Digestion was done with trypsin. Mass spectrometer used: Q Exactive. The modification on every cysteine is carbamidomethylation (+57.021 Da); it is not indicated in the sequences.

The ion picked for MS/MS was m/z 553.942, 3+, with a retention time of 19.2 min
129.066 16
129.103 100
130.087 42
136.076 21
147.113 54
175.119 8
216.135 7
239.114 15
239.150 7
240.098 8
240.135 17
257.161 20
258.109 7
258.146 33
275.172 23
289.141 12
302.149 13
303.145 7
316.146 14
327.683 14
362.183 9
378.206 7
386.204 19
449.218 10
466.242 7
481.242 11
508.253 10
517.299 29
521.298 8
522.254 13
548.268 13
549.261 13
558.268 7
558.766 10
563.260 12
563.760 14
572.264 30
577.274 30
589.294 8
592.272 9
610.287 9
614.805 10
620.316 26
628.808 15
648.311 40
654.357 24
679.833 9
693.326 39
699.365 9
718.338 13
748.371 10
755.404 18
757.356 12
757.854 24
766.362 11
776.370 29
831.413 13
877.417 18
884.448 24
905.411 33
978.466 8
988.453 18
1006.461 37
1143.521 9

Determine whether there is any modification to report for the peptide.
Negative.

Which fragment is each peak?
* 147.113 = y1 +K
* 275.172 = y2 +Q
* 517.299 = y4 +LE
* 654.357 = y5 +H
* 327.683 = y5²⁺
* 755.404 = y6 +T
* 378.206 = y6²⁺
* 884.448 = y7 +E
* 449.218 = b3 +YRE
* 577.274 = b4 +Q
* 289.141 = b4²⁺
* 648.311 = b5 +A
* 776.370 = b6 +Q
* 905.411 = b7 +E
* 1006.461 = b8 +T
* 1143.521 = b9 +H
* 572.264 = b9²⁺
* 628.808 = b10²⁺ +L
* 693.326 = b11²⁺ +E
* 757.356 = b12²⁺ +Q
* 129.103 = y1-H2O
* 130.087 = y1-NH3
* 257.161 = y2-H2O
* 258.146 = y2-NH3
* 386.204 = y3-H2O
* 303.145 = b2-NH3
* 316.146 = b5-NH3²⁺
* 988.453 = b8-H2O
* 563.260 = b9-H2O²⁺
* 620.316 = a5
* 748.371 = a6
* 877.417 = a7
* 978.466 = a8
* 548.268 = parent-NH3³⁺
* 239.114 = int(TH)
* 240.098 = int(EQ-H2O)
* 258.109 = int(EQ)
* 481.242 = int(ETHL)
* 508.253 = int(HLEQ)
* 136.076 = imm. Y
* 563.760 = b9-H2O²⁺ iso1

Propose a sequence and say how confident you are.
#1 YREQAQETHLEQK (confidence 0.99)

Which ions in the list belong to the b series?
b3, b4, b5, b6, b7, b8, b9, b10, b11 and b12.

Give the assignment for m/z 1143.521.
m/z 1143.521 is b9: the first 9 residues (YREQAQETH), charge 1+.